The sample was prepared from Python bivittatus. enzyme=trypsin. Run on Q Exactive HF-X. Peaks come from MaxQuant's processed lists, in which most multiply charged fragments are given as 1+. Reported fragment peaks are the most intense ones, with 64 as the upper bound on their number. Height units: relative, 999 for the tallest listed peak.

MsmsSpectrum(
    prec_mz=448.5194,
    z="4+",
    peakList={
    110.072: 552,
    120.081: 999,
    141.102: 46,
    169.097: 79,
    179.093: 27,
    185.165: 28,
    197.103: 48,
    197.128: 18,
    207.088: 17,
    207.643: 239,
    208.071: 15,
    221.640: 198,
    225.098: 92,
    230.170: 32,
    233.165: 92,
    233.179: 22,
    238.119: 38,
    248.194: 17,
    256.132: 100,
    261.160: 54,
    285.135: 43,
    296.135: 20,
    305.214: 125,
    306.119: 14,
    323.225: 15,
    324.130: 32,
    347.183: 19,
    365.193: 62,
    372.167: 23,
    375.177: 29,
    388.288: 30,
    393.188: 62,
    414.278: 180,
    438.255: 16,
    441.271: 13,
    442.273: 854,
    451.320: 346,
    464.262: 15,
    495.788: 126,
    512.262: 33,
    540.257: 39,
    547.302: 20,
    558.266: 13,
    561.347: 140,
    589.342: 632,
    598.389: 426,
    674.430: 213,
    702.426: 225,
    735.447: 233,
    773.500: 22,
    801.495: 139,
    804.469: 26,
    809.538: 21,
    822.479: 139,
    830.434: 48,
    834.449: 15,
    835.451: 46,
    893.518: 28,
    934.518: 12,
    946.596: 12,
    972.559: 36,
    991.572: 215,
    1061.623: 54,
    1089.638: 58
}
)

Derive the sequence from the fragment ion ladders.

For precursor m/z 448.5194 and charge 4+: neutral mass 1790.048 Da.

y ladder from the C-terminus, baseline water + proton = 19.018:
y1 451.320: +432.302 = K(+304.21)
y2 598.389: +147.069 = F
y3 735.447: +137.058 = H
y4 822.479: +87.032 = S
y5 893.518: +71.039 = A
y7 1089.638: +196.120 = a mass that would fit P + V
Going from the last y ion to the whole peptide (MH+): 701.42 = a stretch that the mass alone does not identify

We read the b series from the N-terminus, starting from a proton (1.007):
b1 442.273: +441.266 = H with the terminal +304.21
b2 589.342: +147.069 = F
b3 702.426: +113.084 = L/I
b4 801.495: +99.069 = V

From b 801.495, y 893.518 and the neutral mass: 97.05 = P

Match = (+304.21)-HFIVPASHFK(+304.21), mass (calc.) = 1790.049 Da. The steps do not tell L from I, so the letters chosen there are not shown by the ladders.

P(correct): 99%
Interpreted peaks:
Imm-H	110.072
Imm-F	120.081
int PA-CO	141.102
int PA	169.097
int SH-CO	197.103
int VP	197.128
int SH-H2O	207.088
b1++	221.640
int SH	225.098
int FI-CO	233.165
int FI	261.160
int HF	285.135
int ASH	296.135
intact tag	305.214
int SHF	372.167
int PASH	393.188
a1	414.278
y5-H2O++	438.255
b1	442.273
y1	451.320
y6++	495.788
int PASHF	540.257
a2	561.347
b2	589.342
y2	598.389
a3	674.430
b3	702.426
y3	735.447
a4	773.500
b4	801.495
y4-H2O	804.469
y4	822.479
y5	893.518
y6-H2O	972.559
y7	1089.638